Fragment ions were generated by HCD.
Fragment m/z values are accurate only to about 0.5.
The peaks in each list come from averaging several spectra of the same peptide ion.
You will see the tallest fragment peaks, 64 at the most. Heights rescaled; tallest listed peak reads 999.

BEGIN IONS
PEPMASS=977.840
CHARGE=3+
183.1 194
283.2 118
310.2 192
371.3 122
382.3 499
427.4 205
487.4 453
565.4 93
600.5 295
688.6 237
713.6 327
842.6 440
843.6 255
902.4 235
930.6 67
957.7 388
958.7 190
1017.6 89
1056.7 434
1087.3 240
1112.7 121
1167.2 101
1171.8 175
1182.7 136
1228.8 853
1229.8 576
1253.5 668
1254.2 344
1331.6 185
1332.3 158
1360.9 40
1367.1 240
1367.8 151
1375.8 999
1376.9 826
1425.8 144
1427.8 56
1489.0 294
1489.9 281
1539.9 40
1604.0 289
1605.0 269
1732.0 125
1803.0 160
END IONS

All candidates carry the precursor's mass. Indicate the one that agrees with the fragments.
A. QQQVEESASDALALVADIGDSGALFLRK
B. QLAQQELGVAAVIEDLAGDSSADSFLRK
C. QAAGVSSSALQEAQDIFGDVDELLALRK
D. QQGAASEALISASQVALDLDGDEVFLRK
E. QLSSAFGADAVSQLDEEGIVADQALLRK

Chosen: C (QAAGVSSSALQEAQDIFGDVDELLALRK).

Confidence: very high
Assignments:
- 487.4: y4
- 600.5: y5
- 713.6: y6
- 842.6: y7
- 957.7: y8
- 1056.7: y9
- 1171.8: y10
- 1228.8: y11
- 1375.8: y12
- 1489.0: y13
- 1604.0: y14
- 1732.0: y15
- 1803.0: y16
- 902.4: y16++
- 1087.3: y19++
- 1253.5: y23++
- 1331.6: y25++
- 1367.1: y26++
- 427.4: b5
- 565.4: b12++
- 183.1: b2-NH3
- 310.2: b4-H2O
- 1112.7: b12-NH3
- 1182.7: b13-H2O
- 1425.8: b15-H2O
- 1539.9: b16-NH3
- 688.6: y12++ or b8
- 843.6: y7 iso1
- 958.7: y8 iso1
- 1229.8: y11 iso1
- 1376.9: y12 iso1
- 1489.9: y13 iso1
- 1605.0: y14 iso1